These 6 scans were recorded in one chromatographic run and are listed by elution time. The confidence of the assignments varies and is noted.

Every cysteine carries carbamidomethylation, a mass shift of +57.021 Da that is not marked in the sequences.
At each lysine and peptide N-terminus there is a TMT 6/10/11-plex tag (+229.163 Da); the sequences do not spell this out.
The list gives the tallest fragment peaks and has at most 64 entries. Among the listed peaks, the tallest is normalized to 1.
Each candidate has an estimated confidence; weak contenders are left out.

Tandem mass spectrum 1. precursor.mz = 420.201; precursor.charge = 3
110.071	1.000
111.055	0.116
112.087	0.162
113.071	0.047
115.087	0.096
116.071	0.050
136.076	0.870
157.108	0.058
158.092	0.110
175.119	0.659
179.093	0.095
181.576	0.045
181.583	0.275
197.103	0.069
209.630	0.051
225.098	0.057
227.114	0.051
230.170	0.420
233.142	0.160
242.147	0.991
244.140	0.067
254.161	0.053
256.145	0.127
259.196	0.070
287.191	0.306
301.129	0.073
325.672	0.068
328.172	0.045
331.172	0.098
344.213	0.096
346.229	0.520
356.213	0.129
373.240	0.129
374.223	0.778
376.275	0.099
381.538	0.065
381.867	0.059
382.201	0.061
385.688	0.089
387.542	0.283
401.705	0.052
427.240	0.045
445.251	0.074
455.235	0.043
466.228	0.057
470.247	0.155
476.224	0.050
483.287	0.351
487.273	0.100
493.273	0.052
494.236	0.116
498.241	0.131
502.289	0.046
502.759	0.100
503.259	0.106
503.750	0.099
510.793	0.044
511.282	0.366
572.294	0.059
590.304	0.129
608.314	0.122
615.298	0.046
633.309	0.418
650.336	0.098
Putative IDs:
  GSHYS[Phospho]SRR: likely
  GSHYSS[Phospho]RR: unlikely
These differ only in where the modification sits.
Ions assigned for the leading candidate:
110.071	1.000 (immonium H)
111.055	0.116 (?)
112.087	0.162 (immonium R-17)
113.071	0.047 (?)
115.087	0.096 (?)
116.071	0.050 (?)
136.076	0.870 (immonium Y)
157.108	0.058 (y(1)-18)
158.092	0.110 (y(1)-17)
175.119	0.659 (y(1))
179.093	0.095 (?)
181.576	0.045 (?)
181.583	0.275 (?)
197.103	0.069 (internal SH-28)
209.630	0.051 (y(3)^2)
225.098	0.057 (internal SH)
227.114	0.051 (?)
230.170	0.420 (cleaved tag)
233.142	0.160 (?)
242.147	0.991 (?)
244.140	0.067 (y(4)-98^2)
254.161	0.053 (?)
256.145	0.127 (b(3)^2)
259.196	0.070 (a(1))
287.191	0.306 (b(1))
301.129	0.073 (internal HY)
325.672	0.068 (y(5)-98^2)
328.172	0.045 (?)
331.172	0.098 (?)
344.213	0.096 (?)
346.229	0.520 (a(2))
356.213	0.129 (b(2)-18)
373.240	0.129 (?)
374.223	0.778 (b(2))
376.275	0.099 (?)
381.538	0.065 (?)
381.867	0.059 (?)
382.201	0.061 (?)
385.688	0.089 (?)
387.542	0.283 (prec-98^3)
401.705	0.052 (?)
427.240	0.045 (?)
445.251	0.074 (?)
455.235	0.043 (?)
466.228	0.057 (?)
470.247	0.155 (?)
476.224	0.050 (?)
483.287	0.351 (a(3))
487.273	0.100 (y(4)-98)
493.273	0.052 (b(3)-18)
494.236	0.116 (?)
498.241	0.131 (?)
502.289	0.046 (?)
502.759	0.100 (?)
503.259	0.106 (?)
503.750	0.099 (?)
510.793	0.044 (?)
511.282	0.366 (b(3))
572.294	0.059 (?)
590.304	0.129 (?)
608.314	0.122 (?)
615.298	0.046 (?)
633.309	0.418 (?)
650.336	0.098 (y(5)-98)

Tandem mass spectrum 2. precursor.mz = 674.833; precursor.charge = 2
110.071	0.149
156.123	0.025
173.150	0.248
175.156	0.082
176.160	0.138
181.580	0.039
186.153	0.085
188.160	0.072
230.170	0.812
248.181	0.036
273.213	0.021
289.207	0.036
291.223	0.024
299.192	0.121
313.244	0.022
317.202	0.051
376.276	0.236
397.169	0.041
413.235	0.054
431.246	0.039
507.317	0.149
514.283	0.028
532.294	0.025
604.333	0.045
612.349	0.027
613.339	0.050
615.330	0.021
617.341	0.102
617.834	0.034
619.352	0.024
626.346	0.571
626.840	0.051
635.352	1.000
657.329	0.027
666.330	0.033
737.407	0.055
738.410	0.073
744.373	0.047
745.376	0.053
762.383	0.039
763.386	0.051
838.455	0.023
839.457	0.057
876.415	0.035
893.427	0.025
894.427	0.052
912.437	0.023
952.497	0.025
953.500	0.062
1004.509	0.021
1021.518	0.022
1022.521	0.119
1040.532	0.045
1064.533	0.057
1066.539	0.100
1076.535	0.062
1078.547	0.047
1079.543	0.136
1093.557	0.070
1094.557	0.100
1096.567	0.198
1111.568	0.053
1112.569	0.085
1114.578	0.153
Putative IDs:
  S[Phospho]NTTEMK: probable
Ions assigned:
110.071	0.149 (?)
156.123	0.025 (?)
173.150	0.248 (?)
175.156	0.082 (?)
176.160	0.138 (?)
181.580	0.039 (?)
186.153	0.085 (?)
188.160	0.072 (?)
230.170	0.812 (cleaved tag)
248.181	0.036 (?)
273.213	0.021 (?)
289.207	0.036 (?)
291.223	0.024 (?)
299.192	0.121 (?)
313.244	0.022 (?)
317.202	0.051 (?)
376.276	0.236 (y(1))
397.169	0.041 (b(1))
413.235	0.054 (b(2)-98)
431.246	0.039 (?)
507.317	0.149 (y(2))
514.283	0.028 (b(3)-98)
532.294	0.025 (?)
604.333	0.045 (?)
612.349	0.027 (?)
613.339	0.050 (?)
615.330	0.021 (b(4)-98)
617.341	0.102 (?)
617.834	0.034 (?)
619.352	0.024 (?)
626.346	0.571 (?)
626.840	0.051 (?)
635.352	1.000 (?)
657.329	0.027 (?)
666.330	0.033 (?)
737.407	0.055 (y(4))
738.410	0.073 (?)
744.373	0.047 (b(5)-98)
745.376	0.053 (?)
762.383	0.039 (?)
763.386	0.051 (?)
838.455	0.023 (y(5))
839.457	0.057 (?)
876.415	0.035 (?)
893.427	0.025 (?)
894.427	0.052 (?)
912.437	0.023 (?)
952.497	0.025 (y(6))
953.500	0.062 (?)
1004.509	0.021 (?)
1021.518	0.022 (?)
1022.521	0.119 (?)
1040.532	0.045 (?)
1064.533	0.057 (?)
1066.539	0.100 (?)
1076.535	0.062 (?)
1078.547	0.047 (?)
1079.543	0.136 (?)
1093.557	0.070 (?)
1094.557	0.100 (?)
1096.567	0.198 (?)
1111.568	0.053 (?)
1112.569	0.085 (?)
1114.578	0.153 (?)

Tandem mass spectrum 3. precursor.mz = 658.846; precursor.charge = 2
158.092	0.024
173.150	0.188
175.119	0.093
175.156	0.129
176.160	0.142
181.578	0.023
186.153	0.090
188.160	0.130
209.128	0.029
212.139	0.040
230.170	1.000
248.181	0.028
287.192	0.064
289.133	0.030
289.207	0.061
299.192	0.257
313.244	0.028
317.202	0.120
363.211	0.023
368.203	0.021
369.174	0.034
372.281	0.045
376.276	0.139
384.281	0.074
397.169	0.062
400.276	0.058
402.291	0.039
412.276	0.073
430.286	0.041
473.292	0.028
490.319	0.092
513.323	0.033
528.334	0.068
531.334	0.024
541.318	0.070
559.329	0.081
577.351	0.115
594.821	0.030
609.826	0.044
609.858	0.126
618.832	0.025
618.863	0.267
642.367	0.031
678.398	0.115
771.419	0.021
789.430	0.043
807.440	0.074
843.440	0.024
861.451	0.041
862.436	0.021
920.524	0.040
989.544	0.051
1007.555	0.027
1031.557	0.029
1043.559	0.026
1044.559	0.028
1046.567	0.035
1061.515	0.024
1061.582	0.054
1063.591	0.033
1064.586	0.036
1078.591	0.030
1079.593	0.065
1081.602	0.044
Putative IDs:
  S[Phospho]IETSNK: confident
Ions assigned:
158.092	0.024 (?)
173.150	0.188 (?)
175.119	0.093 (?)
175.156	0.129 (?)
176.160	0.142 (?)
181.578	0.023 (?)
186.153	0.090 (?)
188.160	0.130 (?)
209.128	0.029 (?)
212.139	0.040 (?)
230.170	1.000 (cleaved tag)
248.181	0.028 (?)
287.192	0.064 (?)
289.133	0.030 (?)
289.207	0.061 (?)
299.192	0.257 (?)
313.244	0.028 (?)
317.202	0.120 (?)
363.211	0.023 (?)
368.203	0.021 (?)
369.174	0.034 (a(1))
372.281	0.045 (?)
376.276	0.139 (y(1))
384.281	0.074 (?)
397.169	0.062 (b(1))
400.276	0.058 (?)
402.291	0.039 (?)
412.276	0.073 (b(2)-98)
430.286	0.041 (?)
473.292	0.028 (y(2)-17)
490.319	0.092 (y(2))
513.323	0.033 (?)
528.334	0.068 (?)
531.334	0.024 (?)
541.318	0.070 (b(3)-98)
559.329	0.081 (?)
577.351	0.115 (y(3))
594.821	0.030 (?)
609.826	0.044 (?)
609.858	0.126 (prec-98^2)
618.832	0.025 (?)
618.863	0.267 (?)
642.367	0.031 (b(4)-98)
678.398	0.115 (y(4))
771.419	0.021 (?)
789.430	0.043 (y(5)-18)
807.440	0.074 (y(5))
843.440	0.024 (b(6)-98)
861.451	0.041 (?)
862.436	0.021 (?)
920.524	0.040 (y(6))
989.544	0.051 (?)
1007.555	0.027 (?)
1031.557	0.029 (?)
1043.559	0.026 (?)
1044.559	0.028 (?)
1046.567	0.035 (?)
1061.515	0.024 (?)
1061.582	0.054 (?)
1063.591	0.033 (?)
1064.586	0.036 (?)
1078.591	0.030 (?)
1079.593	0.065 (?)
1081.602	0.044 (?)

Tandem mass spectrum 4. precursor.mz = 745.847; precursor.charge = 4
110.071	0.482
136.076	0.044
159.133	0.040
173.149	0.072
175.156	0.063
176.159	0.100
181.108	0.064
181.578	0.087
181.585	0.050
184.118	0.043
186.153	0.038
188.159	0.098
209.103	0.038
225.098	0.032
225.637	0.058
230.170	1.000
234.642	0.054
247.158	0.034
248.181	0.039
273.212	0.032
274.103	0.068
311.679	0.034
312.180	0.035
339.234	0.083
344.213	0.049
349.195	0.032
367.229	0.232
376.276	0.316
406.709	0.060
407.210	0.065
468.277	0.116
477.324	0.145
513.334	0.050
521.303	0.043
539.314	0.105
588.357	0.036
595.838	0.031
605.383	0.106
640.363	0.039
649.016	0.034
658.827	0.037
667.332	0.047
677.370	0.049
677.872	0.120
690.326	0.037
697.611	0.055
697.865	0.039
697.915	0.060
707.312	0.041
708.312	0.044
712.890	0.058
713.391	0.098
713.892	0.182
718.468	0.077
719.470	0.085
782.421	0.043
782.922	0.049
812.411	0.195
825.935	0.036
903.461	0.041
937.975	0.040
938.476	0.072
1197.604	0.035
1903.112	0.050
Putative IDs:
  HTATGDVSSS[Phospho]S[Phospho]HAYSRNDIQTK: unlikely
  HTATGDVSS[Phospho]S[Phospho]SHAYSRNDIQTK: unlikely
  HTATGDVS[Phospho]SS[Phospho]SHAYSRNDIQTK: unlikely
  HTATGDVS[Phospho]SSS[Phospho]HAYSRNDIQTK: unlikely
These differ only in where the modification sits.
Ions assigned for the leading candidate:
110.071	0.482 (immonium H)
136.076	0.044 (immonium Y)
159.133	0.040 (?)
173.149	0.072 (?)
175.156	0.063 (?)
176.159	0.100 (?)
181.108	0.064 (internal HA-28)
181.578	0.087 (?)
181.585	0.050 (?)
184.118	0.043 (b(1)^2)
186.153	0.038 (?)
188.159	0.098 (?)
209.103	0.038 (internal HA)
225.098	0.032 (?)
225.637	0.058 (b(2)-18^2)
230.170	1.000 (cleaved tag)
234.642	0.054 (b(2)^2)
247.158	0.034 (?)
248.181	0.039 (?)
273.212	0.032 (?)
274.103	0.068 (internal TGD)
311.679	0.034 (b(4)-18^2)
312.180	0.035 (?)
339.234	0.083 (a(1))
344.213	0.049 (?)
349.195	0.032 (b(5)^2)
367.229	0.232 (b(1))
376.276	0.316 (y(1))
406.709	0.060 (b(6)^2)
407.210	0.065 (?)
468.277	0.116 (b(2))
477.324	0.145 (y(2))
513.334	0.050 (?)
521.303	0.043 (b(3)-18)
539.314	0.105 (b(3))
588.357	0.036 (y(3)-17)
595.838	0.031 (y(8)^2)
605.383	0.106 (y(3))
640.363	0.039 (b(4))
649.016	0.034 (?)
658.827	0.037 (?)
667.332	0.047 (?)
677.370	0.049 (y(9)^2)
677.872	0.120 (?)
690.326	0.037 (?)
697.611	0.055 (?)
697.865	0.039 (?)
697.915	0.060 (?)
707.312	0.041 (?)
708.312	0.044 (?)
712.890	0.058 (y(10)^2)
713.391	0.098 (y(10)^2 M+1)
713.892	0.182 (?)
718.468	0.077 (y(4))
719.470	0.085 (?)
782.421	0.043 (?)
782.922	0.049 (?)
812.411	0.195 (b(6))
825.935	0.036 (?)
903.461	0.041 (?)
937.975	0.040 (?)
938.476	0.072 (?)
1197.604	0.035 (?)
1903.112	0.050 (?)

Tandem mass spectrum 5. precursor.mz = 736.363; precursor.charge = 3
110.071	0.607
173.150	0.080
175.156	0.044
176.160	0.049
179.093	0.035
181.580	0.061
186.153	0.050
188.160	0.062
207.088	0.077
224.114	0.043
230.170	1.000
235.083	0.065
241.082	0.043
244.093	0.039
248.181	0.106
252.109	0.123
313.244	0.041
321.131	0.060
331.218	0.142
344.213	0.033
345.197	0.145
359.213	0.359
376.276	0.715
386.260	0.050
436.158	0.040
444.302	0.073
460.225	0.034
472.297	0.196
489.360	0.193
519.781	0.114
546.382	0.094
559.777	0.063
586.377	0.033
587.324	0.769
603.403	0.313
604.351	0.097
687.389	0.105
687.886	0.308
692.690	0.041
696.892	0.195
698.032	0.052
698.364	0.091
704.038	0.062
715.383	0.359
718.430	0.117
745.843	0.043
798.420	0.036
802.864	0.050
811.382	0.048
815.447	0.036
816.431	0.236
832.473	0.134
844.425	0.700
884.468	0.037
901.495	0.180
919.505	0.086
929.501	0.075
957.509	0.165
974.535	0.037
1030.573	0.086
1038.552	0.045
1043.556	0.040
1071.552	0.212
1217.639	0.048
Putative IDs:
  EIDQEINHS[Phospho]NDNIK: confident
Ions assigned:
110.071	0.607 (immonium H)
173.150	0.080 (?)
175.156	0.044 (?)
176.160	0.049 (?)
179.093	0.035 (?)
181.580	0.061 (?)
186.153	0.050 (?)
188.160	0.062 (?)
207.088	0.077 (?)
224.114	0.043 (internal NH-28)
230.170	1.000 (cleaved tag)
235.083	0.065 (?)
241.082	0.043 (?)
244.093	0.039 (internal DQ)
248.181	0.106 (?)
252.109	0.123 (internal NH)
313.244	0.041 (?)
321.131	0.060 (?)
331.218	0.142 (a(1))
344.213	0.033 (?)
345.197	0.145 (?)
359.213	0.359 (b(1))
376.276	0.715 (y(1))
386.260	0.050 (?)
436.158	0.040 (?)
444.302	0.073 (a(2))
460.225	0.034 (?)
472.297	0.196 (b(2))
489.360	0.193 (y(2))
519.781	0.114 (y(7)-98^2)
546.382	0.094 (?)
559.777	0.063 (?)
586.377	0.033 (y(3)-17)
587.324	0.769 (b(3))
603.403	0.313 (y(3))
604.351	0.097 (?)
687.389	0.105 (a(4))
687.886	0.308 (?)
692.690	0.041 (?)
696.892	0.195 (?)
698.032	0.052 (?)
698.364	0.091 (?)
704.038	0.062 (?)
715.383	0.359 (b(4))
718.430	0.117 (y(4))
745.843	0.043 (?)
798.420	0.036 (?)
802.864	0.050 (?)
811.382	0.048 (?)
815.447	0.036 (y(5)-17)
816.431	0.236 (a(5))
832.473	0.134 (y(5))
844.425	0.700 (b(5))
884.468	0.037 (?)
901.495	0.180 (y(6)-98)
919.505	0.086 (?)
929.501	0.075 (?)
957.509	0.165 (b(6))
974.535	0.037 (?)
1030.573	0.086 (?)
1038.552	0.045 (y(7)-98)
1043.556	0.040 (a(7))
1071.552	0.212 (b(7))
1217.639	0.048 (?)

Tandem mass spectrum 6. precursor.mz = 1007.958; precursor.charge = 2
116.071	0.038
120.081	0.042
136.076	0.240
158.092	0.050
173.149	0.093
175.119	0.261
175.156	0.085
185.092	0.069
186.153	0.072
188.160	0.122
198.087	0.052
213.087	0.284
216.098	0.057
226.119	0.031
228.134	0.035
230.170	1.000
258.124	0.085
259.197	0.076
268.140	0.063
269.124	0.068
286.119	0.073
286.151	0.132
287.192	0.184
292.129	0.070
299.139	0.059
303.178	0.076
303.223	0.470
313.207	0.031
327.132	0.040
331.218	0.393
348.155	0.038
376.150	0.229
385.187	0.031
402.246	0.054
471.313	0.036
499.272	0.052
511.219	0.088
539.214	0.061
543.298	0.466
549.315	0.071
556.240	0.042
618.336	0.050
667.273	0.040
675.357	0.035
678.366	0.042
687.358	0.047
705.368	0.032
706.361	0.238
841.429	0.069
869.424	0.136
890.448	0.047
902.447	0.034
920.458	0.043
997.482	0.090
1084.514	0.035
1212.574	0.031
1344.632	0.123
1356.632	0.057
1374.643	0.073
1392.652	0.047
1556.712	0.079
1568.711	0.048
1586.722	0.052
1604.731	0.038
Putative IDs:
  TPDYYQSQSS[Phospho]FVQR: probable
  TPDYYQSQS[Phospho]SFVQR: unlikely
These differ only in where the modification sits.
Ions assigned for the leading candidate:
116.071	0.038 (?)
120.081	0.042 (immonium F)
136.076	0.240 (immonium Y)
158.092	0.050 (y(1)-17)
173.149	0.093 (?)
175.119	0.261 (y(1))
175.156	0.085 (?)
185.092	0.069 (internal PD-28)
186.153	0.072 (?)
188.160	0.122 (?)
198.087	0.052 (internal QS-18)
213.087	0.284 (internal PD)
216.098	0.057 (internal QS)
226.119	0.031 (?)
228.134	0.035 (internal VQ)
230.170	1.000 (cleaved tag)
258.124	0.085 (?)
259.197	0.076 (?)
268.140	0.063 (?)
269.124	0.068 (?)
286.119	0.073 (?)
286.151	0.132 (y(2)-17)
287.192	0.184 (?)
292.129	0.070 (internal YQ)
299.139	0.059 (internal YY-28)
303.178	0.076 (y(2))
303.223	0.470 (a(1))
313.207	0.031 (?)
327.132	0.040 (internal YY)
331.218	0.393 (b(1))
348.155	0.038 (?)
376.150	0.229 (internal PDY)
385.187	0.031 (?)
402.246	0.054 (y(3))
471.313	0.036 (?)
499.272	0.052 (?)
511.219	0.088 (?)
539.214	0.061 (internal PDYY)
543.298	0.466 (b(3))
549.315	0.071 (y(4))
556.240	0.042 (?)
618.336	0.050 (y(5)-98)
667.273	0.040 (internal PDYYQ)
675.357	0.035 (?)
678.366	0.042 (a(4))
687.358	0.047 (?)
705.368	0.032 (y(6)-98)
706.361	0.238 (b(4))
841.429	0.069 (a(5))
869.424	0.136 (b(5))
890.448	0.047 (?)
902.447	0.034 (?)
920.458	0.043 (y(8)-98)
997.482	0.090 (b(6))
1084.514	0.035 (b(7))
1212.574	0.031 (b(8))
1344.632	0.123 (?)
1356.632	0.057 (?)
1374.643	0.073 (y(11)-98)
1392.652	0.047 (?)
1556.712	0.079 (?)
1568.711	0.048 (?)
1586.722	0.052 (y(13)-98)
1604.731	0.038 (?)

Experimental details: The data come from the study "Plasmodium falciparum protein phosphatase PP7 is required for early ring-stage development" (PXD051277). The sample was prepared from Plasmodium falciparum 3D7. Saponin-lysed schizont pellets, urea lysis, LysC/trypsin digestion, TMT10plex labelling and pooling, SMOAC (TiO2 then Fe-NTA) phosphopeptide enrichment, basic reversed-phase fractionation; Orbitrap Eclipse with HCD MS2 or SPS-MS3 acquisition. Sample conditions: strain: 3D7 DiCre PP7-HA:loxP; material: schizonts (saponin-lysed parasite pellet); medium: RPMI 1640 with Albumax II in human erythrocytes; extract: SMOAC phosphopeptide enrichment, basic reversed-phase fractionation; tmt channels: vehicle (DMSO) vs rapamycin-induced PP7 disruption, 5 each; fraction: fraction 4. The peptides result from digestion with trypsin. MS2 spectra: HCD, acquired on Orbitrap Eclipse.